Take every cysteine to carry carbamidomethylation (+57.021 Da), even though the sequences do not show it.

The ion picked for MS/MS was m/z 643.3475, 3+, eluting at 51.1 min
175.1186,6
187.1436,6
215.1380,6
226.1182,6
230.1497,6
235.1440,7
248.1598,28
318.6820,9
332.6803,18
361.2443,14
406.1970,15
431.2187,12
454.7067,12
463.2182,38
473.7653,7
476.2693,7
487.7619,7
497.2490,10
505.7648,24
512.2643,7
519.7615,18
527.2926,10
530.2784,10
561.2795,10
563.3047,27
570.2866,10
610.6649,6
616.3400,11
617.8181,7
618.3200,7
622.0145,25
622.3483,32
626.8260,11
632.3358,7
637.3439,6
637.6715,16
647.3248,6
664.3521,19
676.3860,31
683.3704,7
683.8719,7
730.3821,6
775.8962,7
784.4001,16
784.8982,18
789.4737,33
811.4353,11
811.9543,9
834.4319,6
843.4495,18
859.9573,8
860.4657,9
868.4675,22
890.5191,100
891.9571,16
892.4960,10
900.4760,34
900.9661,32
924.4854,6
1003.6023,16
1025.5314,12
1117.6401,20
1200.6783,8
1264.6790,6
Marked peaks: internal IT-CO = 187.1436 | internal IT = 215.1380 | b2-NH3 = 226.1182 | y2-H2O = 230.1497 | y2 = 248.1598 | b7++ = 332.6803 | y3 = 361.2443 | b8++ = 406.1970 | b9-NH3++ = 454.7067 | b9++ = 463.2182 | y4 = 476.2693 | b10++ = 519.7615 | b6 = 527.2926 | b11-H2O++ = 561.2795 | y5 = 563.3047 | b11++ = 570.2866 | b12-H2O++ = 617.8181 | b12-NH3++ = 618.3200 | precursor-CH4SO+++ = 622.0145 | precursor-CH4SO+++ isotope = 622.3483 | b12++ = 626.8260 | precursor-H2O+++ = 637.3439 | precursor-NH3+++ = 637.6715 | b7-NH3 = 647.3248 | b7 = 664.3521 | y6 = 676.3860 | b13++ = 683.3704 | b13++ isotope = 683.8719 | b15++ = 784.4001 | b15++ isotope = 784.8982 | y7 = 789.4737 | y16-H2O++ = 834.4319 | y16++ = 843.4495 | y17-CH4SO++ = 868.4675 | y8 = 890.5191 | y17-NH3++ = 891.9571 | y17++ = 900.4760 | y9 = 1003.6023 | y10 = 1117.6401 | y11-CH4SO = 1200.6783 | y11 = 1264.6790
Candidate: KNGGLGHM[Oxidation]NITLLSDITK (99%)
Formula: C82H142N24O27S | Bonds covered: 13 of 17 | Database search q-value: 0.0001 | From protein: Thioredoxin-dependent peroxide reductase, mitochondrial (Prdx3, P20108) | Taxon: Mus musculus | Neutral mass: 1927.021 Da

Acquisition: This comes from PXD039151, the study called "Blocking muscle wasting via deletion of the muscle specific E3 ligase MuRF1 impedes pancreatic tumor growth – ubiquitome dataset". The sample was taken from Mus musculus. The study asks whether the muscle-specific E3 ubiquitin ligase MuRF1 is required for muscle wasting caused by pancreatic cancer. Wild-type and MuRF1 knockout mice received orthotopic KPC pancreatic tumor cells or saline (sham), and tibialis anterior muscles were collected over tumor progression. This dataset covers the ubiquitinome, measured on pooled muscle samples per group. Sample conditions: material: tibialis anterior muscle (pooled); extract: diGly (K-ε-GG) ubiquitin remnant peptide enrichment. Digested with trypsin. MS2 spectra: HCD, acquired on Orbitrap Fusion Lumos.